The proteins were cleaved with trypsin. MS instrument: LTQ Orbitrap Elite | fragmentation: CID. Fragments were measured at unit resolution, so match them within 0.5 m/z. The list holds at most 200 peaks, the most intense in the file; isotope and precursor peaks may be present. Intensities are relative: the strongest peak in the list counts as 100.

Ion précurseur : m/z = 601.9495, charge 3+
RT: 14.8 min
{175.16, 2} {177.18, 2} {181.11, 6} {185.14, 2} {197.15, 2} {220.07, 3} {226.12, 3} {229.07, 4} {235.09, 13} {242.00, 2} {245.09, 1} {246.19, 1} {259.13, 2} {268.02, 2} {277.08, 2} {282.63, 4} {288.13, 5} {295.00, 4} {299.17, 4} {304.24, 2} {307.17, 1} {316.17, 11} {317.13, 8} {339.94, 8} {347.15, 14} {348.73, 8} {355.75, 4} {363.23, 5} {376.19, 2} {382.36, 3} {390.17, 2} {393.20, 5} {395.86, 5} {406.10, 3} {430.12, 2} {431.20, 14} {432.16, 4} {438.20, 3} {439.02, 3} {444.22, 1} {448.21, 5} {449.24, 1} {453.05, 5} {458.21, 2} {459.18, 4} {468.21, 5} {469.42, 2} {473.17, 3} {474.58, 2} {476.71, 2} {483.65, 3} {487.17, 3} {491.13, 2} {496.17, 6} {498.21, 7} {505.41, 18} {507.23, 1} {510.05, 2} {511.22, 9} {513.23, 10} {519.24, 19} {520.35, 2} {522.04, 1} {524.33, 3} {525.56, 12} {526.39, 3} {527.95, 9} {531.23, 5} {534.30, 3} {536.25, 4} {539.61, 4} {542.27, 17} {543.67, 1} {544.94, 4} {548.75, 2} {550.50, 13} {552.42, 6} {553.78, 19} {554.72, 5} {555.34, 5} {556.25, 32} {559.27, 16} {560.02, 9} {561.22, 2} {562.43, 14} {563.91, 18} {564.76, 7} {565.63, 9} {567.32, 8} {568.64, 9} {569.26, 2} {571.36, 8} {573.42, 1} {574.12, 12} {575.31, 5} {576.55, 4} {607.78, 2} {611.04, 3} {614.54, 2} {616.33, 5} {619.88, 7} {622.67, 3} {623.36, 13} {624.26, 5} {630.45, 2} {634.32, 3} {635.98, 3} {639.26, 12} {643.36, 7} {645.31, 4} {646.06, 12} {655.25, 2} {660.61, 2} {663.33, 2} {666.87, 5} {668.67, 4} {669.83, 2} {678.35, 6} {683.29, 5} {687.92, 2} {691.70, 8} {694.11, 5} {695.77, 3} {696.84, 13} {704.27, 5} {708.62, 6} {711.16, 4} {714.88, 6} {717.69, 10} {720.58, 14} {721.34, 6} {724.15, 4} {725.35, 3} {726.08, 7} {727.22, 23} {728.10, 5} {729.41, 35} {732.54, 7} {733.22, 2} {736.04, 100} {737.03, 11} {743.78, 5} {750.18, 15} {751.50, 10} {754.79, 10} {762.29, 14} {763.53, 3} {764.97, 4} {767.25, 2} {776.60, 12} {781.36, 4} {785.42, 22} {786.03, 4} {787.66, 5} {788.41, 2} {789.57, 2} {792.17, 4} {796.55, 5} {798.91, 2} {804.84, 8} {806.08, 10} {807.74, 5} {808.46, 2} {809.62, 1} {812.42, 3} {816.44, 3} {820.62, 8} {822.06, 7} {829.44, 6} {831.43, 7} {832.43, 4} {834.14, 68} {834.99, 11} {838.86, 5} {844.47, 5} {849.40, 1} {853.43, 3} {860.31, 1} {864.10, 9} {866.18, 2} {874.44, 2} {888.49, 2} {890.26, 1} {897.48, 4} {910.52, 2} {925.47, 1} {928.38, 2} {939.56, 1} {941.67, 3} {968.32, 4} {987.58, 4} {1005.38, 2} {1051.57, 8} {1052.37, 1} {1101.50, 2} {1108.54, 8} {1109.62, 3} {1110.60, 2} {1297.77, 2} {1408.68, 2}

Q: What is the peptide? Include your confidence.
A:
  HPVPQHGGPFC(+57.02)AGDATR - 0.90

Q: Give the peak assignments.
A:
235.09  b2
316.17  b3-H2O
347.15  y3
348.73  b6++
431.20  b4
432.16  b4 iso1
519.24  y5
520.35  y5 iso1
527.95  b10++
542.27  b5-NH3
556.25  y16+++
559.27  b5
623.36  y12++
729.41  b14++
736.04  y14++
750.18  y7
785.42  y15++
834.14  y16++
1051.57  y10
1052.37  y10 iso1
1108.54  y11
1109.62  y11 iso1

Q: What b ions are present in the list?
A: b2, b4, b5, b6, b10 and b14.

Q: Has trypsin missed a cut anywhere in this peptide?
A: No.

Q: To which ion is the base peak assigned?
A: That peak, m/z 736.04, is y14++: the last 14 residues (PQHGGPFCAGDATR), charge 2+.